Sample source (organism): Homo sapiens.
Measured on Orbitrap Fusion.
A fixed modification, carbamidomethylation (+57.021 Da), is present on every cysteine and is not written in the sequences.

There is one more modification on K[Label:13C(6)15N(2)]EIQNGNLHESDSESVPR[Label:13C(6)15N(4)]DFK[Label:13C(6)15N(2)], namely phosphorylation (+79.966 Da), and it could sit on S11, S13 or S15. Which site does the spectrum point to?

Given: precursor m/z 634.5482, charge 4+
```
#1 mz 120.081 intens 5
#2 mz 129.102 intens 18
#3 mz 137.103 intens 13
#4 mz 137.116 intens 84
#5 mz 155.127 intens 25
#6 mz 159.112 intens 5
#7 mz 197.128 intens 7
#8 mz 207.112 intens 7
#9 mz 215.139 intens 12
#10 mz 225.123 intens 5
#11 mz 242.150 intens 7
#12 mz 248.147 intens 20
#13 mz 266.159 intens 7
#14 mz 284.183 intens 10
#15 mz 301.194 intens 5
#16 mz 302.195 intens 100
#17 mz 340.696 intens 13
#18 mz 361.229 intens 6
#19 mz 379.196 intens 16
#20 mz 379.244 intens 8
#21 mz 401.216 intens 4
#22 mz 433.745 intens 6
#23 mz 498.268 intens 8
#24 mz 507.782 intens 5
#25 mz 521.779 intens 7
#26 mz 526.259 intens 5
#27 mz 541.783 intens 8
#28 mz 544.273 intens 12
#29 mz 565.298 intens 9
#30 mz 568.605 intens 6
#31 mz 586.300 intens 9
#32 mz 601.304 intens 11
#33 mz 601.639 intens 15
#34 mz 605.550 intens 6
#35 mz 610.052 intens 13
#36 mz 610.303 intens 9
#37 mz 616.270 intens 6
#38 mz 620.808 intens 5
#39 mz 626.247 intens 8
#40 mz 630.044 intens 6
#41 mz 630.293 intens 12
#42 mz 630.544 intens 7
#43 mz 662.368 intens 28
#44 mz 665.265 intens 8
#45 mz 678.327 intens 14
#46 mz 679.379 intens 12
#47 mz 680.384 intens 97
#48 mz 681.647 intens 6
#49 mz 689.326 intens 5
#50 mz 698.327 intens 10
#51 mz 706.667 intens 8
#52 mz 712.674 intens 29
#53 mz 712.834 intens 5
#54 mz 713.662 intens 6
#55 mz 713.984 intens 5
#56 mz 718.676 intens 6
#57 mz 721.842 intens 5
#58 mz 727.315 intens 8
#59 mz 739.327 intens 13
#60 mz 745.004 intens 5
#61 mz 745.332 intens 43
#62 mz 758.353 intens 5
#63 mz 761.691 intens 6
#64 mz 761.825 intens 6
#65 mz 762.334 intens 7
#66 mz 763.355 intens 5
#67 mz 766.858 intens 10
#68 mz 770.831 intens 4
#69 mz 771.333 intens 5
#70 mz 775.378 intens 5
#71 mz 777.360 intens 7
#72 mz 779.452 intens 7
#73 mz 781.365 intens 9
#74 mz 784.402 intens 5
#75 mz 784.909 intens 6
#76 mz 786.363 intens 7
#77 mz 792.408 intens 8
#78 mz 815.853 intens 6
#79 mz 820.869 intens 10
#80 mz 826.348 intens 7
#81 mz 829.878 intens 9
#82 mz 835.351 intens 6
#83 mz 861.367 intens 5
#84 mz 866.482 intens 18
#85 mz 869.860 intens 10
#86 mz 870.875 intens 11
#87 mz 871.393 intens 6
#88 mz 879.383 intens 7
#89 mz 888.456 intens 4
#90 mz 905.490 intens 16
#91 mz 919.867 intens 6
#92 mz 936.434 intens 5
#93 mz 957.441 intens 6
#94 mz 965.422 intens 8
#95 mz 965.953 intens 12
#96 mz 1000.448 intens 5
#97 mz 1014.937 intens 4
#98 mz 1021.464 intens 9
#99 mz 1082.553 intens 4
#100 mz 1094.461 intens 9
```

It is on S11, making the peptide K[Label:13C(6)15N(2)]EIQNGNLHES[Phospho]DSESVPR[Label:13C(6)15N(4)]DFK[Label:13C(6)15N(2)]. It is S11, and not S13, that fits y(9)²⁺ at 541.783, b(12)²⁺ at 727.315 and y(9) at 1082.553. y(8)²⁺ at 498.268, b(12)²⁺ at 727.315 and y(7) at 866.482: consistent with S11, not with S15.

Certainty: firm, 99%
Labelled peaks:
ion	m/z
Imm-F	120.081
y(1)-H2O	137.116
y(1)	155.127
internal VP	197.128
internal IQ	242.150
b(2)-H2O	248.147
b(2)	266.159
y(2)-H2O	284.183
y(2)	302.195
y(5)²⁺	340.696
b(3)-H2O	361.229
internal PR[Label:13C(6)15N(4)]D	379.196
b(3)	379.244
y(7)²⁺	433.745
y(8)²⁺	498.268
b(9)²⁺	521.779
internal PR[Label:13C(6)15N(4)]DF	526.259
y(9)²⁺	541.783
b(10)²⁺	586.300
prec-H3PO4⁴⁺	610.052
prec-H3PO4⁴⁺ isotope	610.303
b(11)-H3PO4²⁺	620.808
prec-H2O⁴⁺	630.044
prec-NH3⁴⁺	630.293
prec-NH3⁴⁺ isotope	630.544
y(5)-H2O	662.368
b(12)-H3PO4²⁺	678.327
y(5)	680.384
y(12)-H3PO4²⁺	698.327
b(13)-H3PO4²⁺	721.842
b(12)²⁺	727.315
b(19)³⁺	745.332
b(13)-H2O²⁺	761.825
b(13)-H2O²⁺ isotope	762.334
y(13)-H3PO4²⁺	766.858
b(13)²⁺	770.831
b(13)²⁺ isotope	771.333
b(7)-NH3	775.378
y(6)	779.452
b(14)-H3PO4²⁺	786.363
b(7)	792.408
y(13)²⁺	815.853
b(14)-H2O²⁺	826.348
b(15)-H3PO4²⁺	829.878
b(14)²⁺	835.351
y(7)	866.482
b(15)-H2O²⁺	869.860
b(8)	905.490
y(17)-H3PO4²⁺	965.953
y(17)²⁺	1014.937
y(9)	1082.553